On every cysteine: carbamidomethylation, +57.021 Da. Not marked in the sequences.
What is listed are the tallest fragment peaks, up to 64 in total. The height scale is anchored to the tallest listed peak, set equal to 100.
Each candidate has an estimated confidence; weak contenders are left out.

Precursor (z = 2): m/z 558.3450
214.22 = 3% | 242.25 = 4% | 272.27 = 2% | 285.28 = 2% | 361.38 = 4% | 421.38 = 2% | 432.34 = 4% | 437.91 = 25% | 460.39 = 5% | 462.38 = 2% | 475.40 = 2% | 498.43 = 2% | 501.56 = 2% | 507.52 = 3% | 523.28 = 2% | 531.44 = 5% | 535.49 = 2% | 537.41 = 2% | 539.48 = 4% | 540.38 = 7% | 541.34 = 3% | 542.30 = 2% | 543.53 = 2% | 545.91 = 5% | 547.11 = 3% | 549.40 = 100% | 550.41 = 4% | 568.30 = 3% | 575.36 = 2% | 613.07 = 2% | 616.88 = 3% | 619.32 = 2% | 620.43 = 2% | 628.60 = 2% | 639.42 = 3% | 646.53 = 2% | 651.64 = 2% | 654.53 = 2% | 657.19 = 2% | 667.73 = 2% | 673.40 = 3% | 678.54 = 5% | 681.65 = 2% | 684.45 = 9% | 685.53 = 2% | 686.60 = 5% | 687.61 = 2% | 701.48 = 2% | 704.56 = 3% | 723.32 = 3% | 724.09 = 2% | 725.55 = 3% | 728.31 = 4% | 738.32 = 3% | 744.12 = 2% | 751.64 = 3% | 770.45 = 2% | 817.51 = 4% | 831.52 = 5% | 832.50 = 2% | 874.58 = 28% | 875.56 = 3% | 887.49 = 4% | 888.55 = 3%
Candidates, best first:
  QIPVFAVITK (very strong)
Modifications: none | Elemental formula: C54H90N12O13 | Precursor error: +0.4 ppm | Intensity explained: 58% | Backbone bonds with an ion: 5 of 9 | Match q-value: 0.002 | Observed mass: 1114.675 Da
Ions assigned:
a2: 214.22
b2: 242.25
y3: 361.38
b4-NH3: 421.38
y8(2+): 437.91
y4: 460.39
y5: 531.44
parent-H2O(2+): 549.40
b5-NH3: 568.30
b6-NH3: 639.42
y6: 678.54
y8: 874.58
y8 13C: 875.56

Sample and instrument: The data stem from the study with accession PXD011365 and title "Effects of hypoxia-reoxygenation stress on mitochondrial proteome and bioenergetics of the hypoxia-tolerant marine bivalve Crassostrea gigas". Sample organism: Magallana gigas. Sample details: material: gill mitochondria; extract: phosphoprotein-enriched mitochondrial proteins. The enzyme used for digestion was trypsin. Expect fragment mass errors of up to 0.5 m/z.